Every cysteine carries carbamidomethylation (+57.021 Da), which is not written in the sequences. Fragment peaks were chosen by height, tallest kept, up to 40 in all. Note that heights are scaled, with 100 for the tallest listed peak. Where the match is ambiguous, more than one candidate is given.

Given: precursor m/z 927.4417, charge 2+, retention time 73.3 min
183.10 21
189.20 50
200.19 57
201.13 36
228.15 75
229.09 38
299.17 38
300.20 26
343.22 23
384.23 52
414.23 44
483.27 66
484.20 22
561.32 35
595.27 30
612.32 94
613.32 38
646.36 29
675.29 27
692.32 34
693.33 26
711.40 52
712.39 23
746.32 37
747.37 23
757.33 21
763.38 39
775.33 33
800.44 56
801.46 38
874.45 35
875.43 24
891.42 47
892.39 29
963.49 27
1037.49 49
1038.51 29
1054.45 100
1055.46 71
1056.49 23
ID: NLADFMAQYPATNVEVA [firm, 99%]
PTMs: none; Calculated mass: 1852.8665 Da; Precursor mass error: +1.2 ppm; Share of listed intensity explained: 49%; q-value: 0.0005; Specificity: one end was not made by the enzyme; Residues the ladder does not order: N1-L2, P10-E15, V16-A17
Assignments: y2 (189.20), a2 (200.19), b2 (228.15), b3 (299.17), b4 (414.23), b5 (561.32), b6-17 (675.29), b6 (692.32), b7-17 (746.32), b7-17+i (747.37), b7 (763.38), y8 (800.44), b8 (891.42), b8+i (892.39), y9 (963.49), b9 (1054.45), b9+i (1055.46)

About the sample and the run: enzyme=trypsin. MS instrument: Orbitrap Fusion | fragmentation: HCD. Expect fragment mass errors of up to 0.5 m/z.